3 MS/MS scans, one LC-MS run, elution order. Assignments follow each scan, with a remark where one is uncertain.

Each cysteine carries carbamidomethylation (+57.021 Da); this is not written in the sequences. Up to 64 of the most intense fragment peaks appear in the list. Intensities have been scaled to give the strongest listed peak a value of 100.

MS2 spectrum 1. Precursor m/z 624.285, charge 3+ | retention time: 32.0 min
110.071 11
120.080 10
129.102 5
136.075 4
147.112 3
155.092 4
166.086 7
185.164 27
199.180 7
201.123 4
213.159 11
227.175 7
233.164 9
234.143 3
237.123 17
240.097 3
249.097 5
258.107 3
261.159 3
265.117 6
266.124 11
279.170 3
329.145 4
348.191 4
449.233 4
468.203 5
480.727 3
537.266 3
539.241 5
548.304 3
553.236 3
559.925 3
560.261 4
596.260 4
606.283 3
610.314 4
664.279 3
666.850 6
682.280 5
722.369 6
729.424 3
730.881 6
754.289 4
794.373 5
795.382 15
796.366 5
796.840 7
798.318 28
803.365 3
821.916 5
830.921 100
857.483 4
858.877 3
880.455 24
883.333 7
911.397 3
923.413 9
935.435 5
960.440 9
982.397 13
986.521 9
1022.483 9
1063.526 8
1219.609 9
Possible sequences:
  HQAMAGSDIGDDHKEIF: 0.99
Intensity explained: 23% | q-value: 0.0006
Identified fragments:
110.071 11 imm. H
120.080 10 imm. F
129.102 5 ?
136.075 4 ?
147.112 3 ?
155.092 4 ?
166.086 7 y(1)
185.164 27 ?
199.180 7 ?
201.123 4 ?
213.159 11 ?
227.175 7 ?
233.164 9 ?
234.143 3 ?
237.123 17 ?
240.097 3 ?
249.097 5 b(2)-NH3
258.107 3 ?
261.159 3 y(2)-H2O
265.117 6 ?
266.124 11 b(2)
279.170 3 y(2)
329.145 4 ?
348.191 4 ?
449.233 4 ?
468.203 5 b(4)
480.727 3 y(8)^2
537.266 3 y(9)^2
539.241 5 b(5)
548.304 3 ?
553.236 3 ?
559.925 3 ?
560.261 4 ?
596.260 4 b(6)
606.283 3 ?
610.314 4 ?
664.279 3 ?
666.850 6 ?
682.280 5 ?
722.369 6 ?
729.424 3 ?
730.881 6 ?
754.289 4 ?
794.373 5 ?
795.382 15 ?
796.366 5 ?
796.840 7 b(15)^2
798.318 28 b(8)
803.365 3 y(15)^2
821.916 5 ?
830.921 100 ?
857.483 4 ?
858.877 3 y(16)-NH3^2
880.455 24 ?
883.333 7 ?
911.397 3 b(9)
923.413 9 ?
935.435 5 ?
960.440 9 y(8)
982.397 13 ?
986.521 9 ?
1022.483 9 ?
1063.526 8 ?
1219.609 9 ?

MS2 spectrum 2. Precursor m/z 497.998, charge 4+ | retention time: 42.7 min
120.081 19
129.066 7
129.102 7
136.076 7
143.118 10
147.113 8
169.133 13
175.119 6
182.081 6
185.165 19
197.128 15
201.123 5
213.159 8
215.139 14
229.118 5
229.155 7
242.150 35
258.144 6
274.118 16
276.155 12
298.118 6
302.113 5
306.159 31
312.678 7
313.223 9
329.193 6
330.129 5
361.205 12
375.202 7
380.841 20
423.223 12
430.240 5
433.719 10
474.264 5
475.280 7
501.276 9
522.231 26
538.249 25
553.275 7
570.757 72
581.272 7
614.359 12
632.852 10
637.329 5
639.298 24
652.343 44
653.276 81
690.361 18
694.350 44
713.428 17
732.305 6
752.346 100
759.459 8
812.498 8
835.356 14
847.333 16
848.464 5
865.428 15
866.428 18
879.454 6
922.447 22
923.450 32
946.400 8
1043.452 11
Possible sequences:
  VKGGYFPVPPVDSSHDMR isolated at M+1: 0.99
Intensity explained: 27% | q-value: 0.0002
Identified fragments:
120.081 19 imm. F
129.066 7 ?
129.102 7 ?
136.076 7 imm. Y
143.118 10 ?
147.113 8 ?
169.133 13 ?
175.119 6 y(1)
182.081 6 ?
185.165 19 ?
197.128 15 ?
201.123 5 ?
213.159 8 ?
215.139 14 ?
229.118 5 ?
229.155 7 ?
242.150 35 ?
258.144 6 ?
274.118 16 ?
276.155 12 ?
298.118 6 ?
302.113 5 ?
306.159 31 y(2)
312.678 7 ?
313.223 9 ?
329.193 6 ?
330.129 5 ?
361.205 12 ?
375.202 7 b(7)^2
380.841 20 y(10)^3
423.223 12 ?
430.240 5 ?
433.719 10 ?
474.264 5 ?
475.280 7 ?
501.276 9 ?
522.231 26 y(9)^2
538.249 25 ?
553.275 7 ?
570.757 72 y(10)^2
581.272 7 ?
614.359 12 ?
632.852 10 ?
637.329 5 ?
639.298 24 ?
652.343 44 b(6)
653.276 81 ?
690.361 18 ?
694.350 44 ?
713.428 17 ?
732.305 6 y(6)
752.346 100 ?
759.459 8 ?
812.498 8 ?
835.356 14 ?
847.333 16 y(7)
848.464 5 b(8)
865.428 15 ?
866.428 18 ?
879.454 6 ?
922.447 22 ?
923.450 32 ?
946.400 8 y(8)
1043.452 11 y(9)

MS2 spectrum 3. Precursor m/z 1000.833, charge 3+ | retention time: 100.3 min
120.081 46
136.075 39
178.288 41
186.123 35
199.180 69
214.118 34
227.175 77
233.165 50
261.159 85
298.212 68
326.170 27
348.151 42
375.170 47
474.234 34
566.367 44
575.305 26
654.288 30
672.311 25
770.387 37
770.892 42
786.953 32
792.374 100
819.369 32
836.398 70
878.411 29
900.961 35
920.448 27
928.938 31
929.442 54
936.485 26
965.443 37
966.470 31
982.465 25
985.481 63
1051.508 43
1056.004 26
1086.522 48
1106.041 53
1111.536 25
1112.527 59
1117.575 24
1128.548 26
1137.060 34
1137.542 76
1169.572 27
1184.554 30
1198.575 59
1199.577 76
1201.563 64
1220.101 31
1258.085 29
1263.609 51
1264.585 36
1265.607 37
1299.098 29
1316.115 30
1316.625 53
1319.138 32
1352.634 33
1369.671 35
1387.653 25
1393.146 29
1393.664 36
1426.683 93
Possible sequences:
  LLAATQETAMLTTFNEVNMKPIM(ox)EMR isolated at M+1: 0.50
  LLAATQETAMLTTFNEVNMKPIMEM(ox)R isolated at M+1: 0.45
The fragments leave the site open.
Identified fragments for the leading candidate:
120.081 46 imm. F
136.075 39 ?
178.288 41 ?
186.123 35 ?
199.180 69 a(2)
214.118 34 ?
227.175 77 b(2)
233.165 50 ?
261.159 85 ?
298.212 68 b(3)
326.170 27 ?
348.151 42 ?
375.170 47 ?
474.234 34 ?
566.367 44 ?
575.305 26 ?
654.288 30 ?
672.311 25 ?
770.387 37 ?
770.892 42 ?
786.953 32 ?
792.374 100 y(6)
819.369 32 y(13)-NH3^2
836.398 70 ?
878.411 29 y(14)^2
900.961 35 ?
920.448 27 ?
928.938 31 y(15)^2
929.442 54 y(15)^2 M+1
936.485 26 ?
965.443 37 ?
966.470 31 ?
982.465 25 ?
985.481 63 y(16)^2
1051.508 43 y(8)
1056.004 26 ?
1086.522 48 y(18)^2
1106.041 53 ?
1111.536 25 ?
1112.527 59 ?
1117.575 24 ?
1128.548 26 ?
1137.060 34 ?
1137.542 76 ?
1169.572 27 y(20)-CH4SO^2
1184.554 30 ?
1198.575 59 ?
1199.577 76 ?
1201.563 64 y(20)^2
1220.101 31 ?
1258.085 29 ?
1263.609 51 ?
1264.585 36 ?
1265.607 37 ?
1299.098 29 ?
1316.115 30 y(22)^2
1316.625 53 y(22)^2 M+1
1319.138 32 ?
1352.634 33 ?
1369.671 35 ?
1387.653 25 ?
1393.146 29 ?
1393.664 36 y(11)
1426.683 93 ?

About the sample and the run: The peptides come from proteins digested with trypsin. Recorded with HCD fragmentation (instrument: LTQ Orbitrap).